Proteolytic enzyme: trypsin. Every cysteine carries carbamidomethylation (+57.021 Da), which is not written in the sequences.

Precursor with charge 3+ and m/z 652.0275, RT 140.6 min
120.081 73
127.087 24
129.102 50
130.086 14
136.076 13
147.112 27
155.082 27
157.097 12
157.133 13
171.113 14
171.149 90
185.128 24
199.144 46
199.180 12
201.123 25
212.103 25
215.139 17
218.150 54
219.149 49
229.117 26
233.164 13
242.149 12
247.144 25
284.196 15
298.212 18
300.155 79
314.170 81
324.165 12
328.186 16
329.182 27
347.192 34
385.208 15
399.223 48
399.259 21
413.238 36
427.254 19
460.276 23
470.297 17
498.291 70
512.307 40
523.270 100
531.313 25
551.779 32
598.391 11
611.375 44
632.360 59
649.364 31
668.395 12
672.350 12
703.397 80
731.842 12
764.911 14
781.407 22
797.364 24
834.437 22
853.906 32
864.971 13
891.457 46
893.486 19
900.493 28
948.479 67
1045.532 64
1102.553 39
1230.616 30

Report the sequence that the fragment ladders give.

Precursor at m/z 652.0275 and 3+, hence neutral mass 1953.061 Da.

y ladder as read from the C-terminus, with water plus a proton (19.018) as the base:
y1 147.112: +128.094 = K
y2 218.150: +71.038 = A
y3 347.192: +129.042 = E
y4 460.276: +113.084 = L/I
y5 531.313: +71.037 = A
y6 632.360: +101.047 = T
y7 703.397: +71.037 = A
y8 834.437: +131.040 = M
y9 891.457: +57.020 = G
y10 948.479: +57.022 = G
y11 1045.532: +97.053 = P
y12 1102.553: +57.021 = G
y? 1230.616: +128.063 = possibly Q, or A + G (order not shown)
Remainder from the last y ion to MH+: 723.45 = a stretch that the mass alone does not identify

b ions, from the N-terminus, starting at a proton (1.007):
b2 199.144: +198.137 = a gap consistent with V + V
b3 314.170: +115.026 = D
b4 427.254: +113.084 = L/I
b5 498.291: +71.037 = A
b6 611.375: +113.084 = L/I

b 611.375 plus y 1230.616 differs from the neutral mass plus two protons by 113.08 = L/I

That gives <gap 198.137>DLALL<gap 128.063>GPGGMATALEAK; these steps do not settle the rest. Mass does not tell L from I, so L stands for either.

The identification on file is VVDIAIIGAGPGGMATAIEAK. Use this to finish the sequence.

VV weighs 198.137, for the gap of 198.137.
GA weighs 128.059, for the gap of 128.063.
Total: 1953.060 Da calculated, 1953.061 Da from the precursor.

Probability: 99%
Fragment annotation:
523.270	y11^2+
171.149	a2
314.170	b3
703.397	y7
300.155	internal DIA
498.291	b5
948.479	y10
1045.532	y11
632.360	y6
218.150	y2
129.102	y1-H2O
399.223	internal VDIA
891.457	y9
199.144	b2
611.375	b6
1102.553	y12
413.238	internal DIAI
347.192	y3
551.779	y12^2+
1230.616	y14
329.182	y3-H2O
147.112	y1
155.082	internal GP
229.117	internal DI
201.123	y2-NH3
212.103	internal GPG
531.313	y5
127.087	internal GP-CO
185.128	internal IA
460.276	y4
834.437	y8
399.259	a4
427.254	b4
298.212	internal IAI
470.297	a5
328.186	internal VDI
284.196	internal IIG
385.208	internal AIEA
171.113	internal IG
130.086	y1-NH3
157.133	internal IA-CO
672.350	y15^2+
242.149	internal IGA